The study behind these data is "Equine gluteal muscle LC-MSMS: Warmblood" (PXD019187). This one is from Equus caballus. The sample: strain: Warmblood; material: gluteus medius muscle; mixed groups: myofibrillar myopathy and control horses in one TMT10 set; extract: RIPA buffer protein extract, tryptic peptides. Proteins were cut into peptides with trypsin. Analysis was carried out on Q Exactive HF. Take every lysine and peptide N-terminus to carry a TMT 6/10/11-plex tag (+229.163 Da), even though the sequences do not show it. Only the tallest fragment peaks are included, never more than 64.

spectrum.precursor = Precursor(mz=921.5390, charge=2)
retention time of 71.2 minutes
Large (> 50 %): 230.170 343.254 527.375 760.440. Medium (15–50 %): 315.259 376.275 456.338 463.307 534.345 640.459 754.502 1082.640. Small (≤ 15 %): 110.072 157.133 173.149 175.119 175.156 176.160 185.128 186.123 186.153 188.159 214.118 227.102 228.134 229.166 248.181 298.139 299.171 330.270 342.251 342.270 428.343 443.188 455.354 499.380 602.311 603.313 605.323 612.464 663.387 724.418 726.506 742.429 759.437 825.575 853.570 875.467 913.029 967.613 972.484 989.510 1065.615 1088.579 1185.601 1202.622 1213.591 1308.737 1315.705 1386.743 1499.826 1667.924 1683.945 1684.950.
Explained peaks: 376.275 y1+, 463.307 y2+, 534.345 y3+, 663.387 y4+, 760.440 y5+, 875.467 y6+, 989.510 y7+, 1088.579 y8+, 1202.622 y9+, 1315.705 y10+, 1386.743 y11+, 1499.826 y12+, 343.254 b1+, 456.338 b2+, 527.375 b3+, 640.459 b4+, 754.502 b5+, 853.570 b6+, 967.613 b7+, 1082.640 b8+, 1308.737 b10+, 742.429 y5-H2O+, 972.484 y7-NH3+, 1185.601 y9-NH3+, 1065.615 b8-NH3+, 315.259 a1+, 428.343 a2+, 499.380 a3+, 612.464 a4+, 726.506 a5+, 825.575 a6+, 913.029 precursor-NH3++, 157.133 int IA-CO, 185.128 int IA, 186.123 int NV-CO, 214.118 int NV, 227.102 int PE, 228.134 int IN, 298.139 int PEA, 299.171 int AIN, 443.188 int NVND, 230.170 tag ion
Top candidate: LIAINVNDPEASK
Estimated confidence: high
Error: -1.6 ppm | Share of listed intensity explained: 92% | Bonds covered: 12 of 12 | Protein: inorganic diphosphatase (PPA2, A0A3Q2I8U5) | Species: Equus caballus